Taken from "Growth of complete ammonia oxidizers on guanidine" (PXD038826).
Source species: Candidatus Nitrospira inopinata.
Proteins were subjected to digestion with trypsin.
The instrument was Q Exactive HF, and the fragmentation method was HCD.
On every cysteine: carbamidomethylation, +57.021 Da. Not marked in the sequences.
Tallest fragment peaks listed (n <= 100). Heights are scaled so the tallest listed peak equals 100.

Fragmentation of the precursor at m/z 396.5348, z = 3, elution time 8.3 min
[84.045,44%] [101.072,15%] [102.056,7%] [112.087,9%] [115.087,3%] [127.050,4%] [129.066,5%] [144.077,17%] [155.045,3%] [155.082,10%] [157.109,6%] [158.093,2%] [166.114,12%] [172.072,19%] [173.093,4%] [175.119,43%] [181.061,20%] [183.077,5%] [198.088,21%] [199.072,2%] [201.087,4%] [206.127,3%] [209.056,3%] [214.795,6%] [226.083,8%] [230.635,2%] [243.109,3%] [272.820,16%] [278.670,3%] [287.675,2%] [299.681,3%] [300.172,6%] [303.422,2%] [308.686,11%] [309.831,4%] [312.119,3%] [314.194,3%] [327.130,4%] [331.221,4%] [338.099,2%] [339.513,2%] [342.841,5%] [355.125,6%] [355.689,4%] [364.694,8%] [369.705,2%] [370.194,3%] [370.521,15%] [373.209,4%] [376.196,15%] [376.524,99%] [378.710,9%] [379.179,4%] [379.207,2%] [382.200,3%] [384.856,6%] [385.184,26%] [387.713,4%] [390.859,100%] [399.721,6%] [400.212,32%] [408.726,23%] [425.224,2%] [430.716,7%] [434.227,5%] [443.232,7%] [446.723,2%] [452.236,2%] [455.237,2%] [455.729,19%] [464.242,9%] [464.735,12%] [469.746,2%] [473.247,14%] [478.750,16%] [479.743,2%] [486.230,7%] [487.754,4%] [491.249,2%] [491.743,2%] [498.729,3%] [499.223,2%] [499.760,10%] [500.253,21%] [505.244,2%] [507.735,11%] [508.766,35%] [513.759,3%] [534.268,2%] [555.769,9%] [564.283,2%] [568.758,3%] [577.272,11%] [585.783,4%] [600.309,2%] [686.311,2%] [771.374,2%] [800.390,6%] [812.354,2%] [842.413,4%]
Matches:
1) (+43.01)-QAEAERERR [probable, 85%]
2) another sequence or form [unlikely, 15%]
Modifications: carbamylation on the N-terminus | Calculated mass: 1186.5803 Da | Mass error: +1.9 ppm | Bond coverage: 8 of 8 | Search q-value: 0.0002 | Source protein: Protein QmcA (NITINOP_1306, A0A0S4KSJ5) | Protein positions: 180-188 | Measured neutral mass: 1186.583 Da | Order not fixed by the main ion series: none
Ion assignments: 175.119 = y1 | 331.221 = y2 | 166.114 = y2++ | 230.635 = y3++ | 308.686 = y4++ | 373.209 = y5++ | 408.726 = y6++ | 272.820 = y6+++ | 473.247 = y7++ | 508.766 = y8++ | 339.513 = y8+++ | 172.072 = b1 | 243.109 = b2 | 157.109 = y1-H2O | 158.093 = y1-NH3 | 314.194 = y2-NH3 | 443.232 = y3-NH3 | 299.681 = y4-H2O++ | 300.172 = y4-NH3++ | 364.694 = y5-NH3++ | 399.721 = y6-H2O++ | 400.212 = y6-NH3++ | 464.242 = y7-H2O++ | 464.735 = y7-NH3++ | 499.760 = y8-H2O++ | 500.253 = y8-NH3++ | 226.083 = b2-NH3 | 355.125 = b3-NH3 | 498.729 = b8-NH3++ | 144.077 = a1 | 390.859 = p-NH3+++ | 173.093 = int AE-CO | 183.077 = int AE-H2O | 201.087 = int AE | 486.230 = int EAER | 84.045 = imm(E-H2O) | 101.072 = imm(Q) | 102.056 = imm(E) | 112.087 = imm(R-NH3)